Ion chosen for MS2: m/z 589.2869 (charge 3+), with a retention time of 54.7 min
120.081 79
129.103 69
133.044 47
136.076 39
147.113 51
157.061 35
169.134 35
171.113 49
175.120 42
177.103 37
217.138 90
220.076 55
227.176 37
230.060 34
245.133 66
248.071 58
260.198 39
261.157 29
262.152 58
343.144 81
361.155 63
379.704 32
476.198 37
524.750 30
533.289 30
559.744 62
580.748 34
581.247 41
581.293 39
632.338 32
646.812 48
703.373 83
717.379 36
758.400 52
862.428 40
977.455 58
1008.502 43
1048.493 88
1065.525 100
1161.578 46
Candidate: C[+57.0215]SILMLADTENEKNK
Estimated confidence: 99%
Modified residues: carbamidomethylation on C1
Molecular formula: C72H124N20O27S2
Theoretical neutral mass: 1764.8386 Da
Precursor error: +0.1 ppm
Explained intensity: 43%
Protein: Serine/threonine-protein kinase MRCK alpha (CDC42BPA, Q5VT25)
Location: 1177-1191
Observed mass: 1764.839 Da
Residues whose order the peaks leave open: C1-S2, T9-E10, N11-K13
Annotated peaks:
120.081 79 ?
129.103 69 y1-H2O+
133.044 47 a1+
136.076 39 ?
147.113 51 y1+
157.061 35 ?
169.134 35 ?
171.113 49 ?
175.120 42 ?
177.103 37 ?
217.138 90 ?
220.076 55 a2+
227.176 37 ?
230.060 34 b2-H2O+
245.133 66 ?
248.071 58 b2+
260.198 39 ?
261.157 29 y2+
262.152 58 ?
343.144 81 b3-H2O+
361.155 63 b3+
379.704 32 ?
476.198 37 ?
524.750 30 y9++
533.289 30 ?
559.744 62 ?
580.748 34 ?
581.247 41 ?
581.293 39 y10++
632.338 32 y5+
646.812 48 y11++
703.373 83 ?
717.379 36 ?
758.400 52 ?
862.428 40 y7+
977.455 58 y8+
1008.502 43 ?
1048.493 88 y9+
1065.525 100 ?
1161.578 46 y10+

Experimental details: Sample origin: Homo sapiens. Recorded for this sample: material: kidney tissue; method: LC-MS/MS, Q Exactive HF. The proteins were cleaved with trypsin. The fragmentation method was HCD.